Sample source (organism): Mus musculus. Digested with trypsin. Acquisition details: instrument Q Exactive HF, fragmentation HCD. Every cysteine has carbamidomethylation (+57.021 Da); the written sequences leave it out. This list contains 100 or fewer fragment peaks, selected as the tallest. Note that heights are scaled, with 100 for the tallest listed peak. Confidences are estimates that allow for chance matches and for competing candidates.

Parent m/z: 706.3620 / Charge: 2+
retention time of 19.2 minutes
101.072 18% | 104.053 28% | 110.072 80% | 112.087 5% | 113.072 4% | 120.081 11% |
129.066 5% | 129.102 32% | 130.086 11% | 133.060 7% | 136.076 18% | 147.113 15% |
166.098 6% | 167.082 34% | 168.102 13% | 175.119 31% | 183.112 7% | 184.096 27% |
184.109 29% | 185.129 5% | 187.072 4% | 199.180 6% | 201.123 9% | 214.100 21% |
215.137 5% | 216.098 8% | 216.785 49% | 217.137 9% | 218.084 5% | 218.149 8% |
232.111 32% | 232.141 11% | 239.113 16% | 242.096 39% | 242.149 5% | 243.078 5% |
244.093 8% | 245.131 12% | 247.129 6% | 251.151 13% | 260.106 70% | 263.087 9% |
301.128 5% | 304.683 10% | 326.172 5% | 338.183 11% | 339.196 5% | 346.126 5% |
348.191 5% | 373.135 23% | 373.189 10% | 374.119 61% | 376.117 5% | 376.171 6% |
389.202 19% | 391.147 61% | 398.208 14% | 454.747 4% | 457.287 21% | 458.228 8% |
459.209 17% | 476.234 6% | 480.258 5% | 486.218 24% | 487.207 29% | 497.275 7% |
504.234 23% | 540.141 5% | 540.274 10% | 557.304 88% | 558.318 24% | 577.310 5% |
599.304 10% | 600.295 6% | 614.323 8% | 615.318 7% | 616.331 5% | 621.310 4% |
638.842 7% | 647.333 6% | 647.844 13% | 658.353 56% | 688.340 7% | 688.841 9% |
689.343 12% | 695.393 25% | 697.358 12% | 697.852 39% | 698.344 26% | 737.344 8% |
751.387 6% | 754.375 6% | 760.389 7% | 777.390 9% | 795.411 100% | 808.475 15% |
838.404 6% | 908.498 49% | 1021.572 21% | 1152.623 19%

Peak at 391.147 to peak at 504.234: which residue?
Between the peaks lies a gap of 113.087, matching leucine or isoleucine (L/I), for which the residue mass is 113.084.

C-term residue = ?
Residue: arginine (R).

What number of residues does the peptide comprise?
Residue count: 11.

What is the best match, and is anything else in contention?
QMMLIHTPK(+100.02)GR (99%)

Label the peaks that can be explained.
| m/z | ion |
|---|---|
| 101.072 | a1 |
| 104.053 | imm M |
| 110.072 | imm H |
| 112.087 | imm R-NH3 |
| 175.119 | y1 |
| 217.137 | ML-CO internal |
| 232.111 | a2 |
| 232.141 | y2 |
| 239.113 | HT internal |
| 242.096 | b2-H2O |
| 243.078 | b2-NH3 |
| 245.131 | ML internal |
| 251.151 | IH internal |
| 260.106 | b2 |
| 263.087 | MM internal |
| 326.172 | PK(+100.02) internal |
| 373.135 | b3-H2O |
| 374.119 | b3-NH3 |
| 376.171 | MML internal |
| 389.202 | y6-H2O^2+ |
| 391.147 | b3 |
| 398.208 | y6^2+ |
| 454.747 | y7^2+ |
| 476.234 | a4 |
| 486.218 | b4-H2O |
| 487.207 | b4-NH3 |
| 504.234 | b4 |
| 540.274 | y4-NH3 |
| 557.304 | y4 |
| 599.304 | b5-H2O |
| 600.295 | b5-NH3 |
| 658.353 | y5 |
| 697.358 | precursor-H2O^2+ |
| 697.852 | precursor-NH3^2+ |
| 737.344 | b6-NH3 |
| 754.375 | b6 |
| 795.411 | y6 |
| 838.404 | b7-NH3 |
| 908.498 | y7 |
| 1021.572 | y8 |
| 1152.623 | y9 |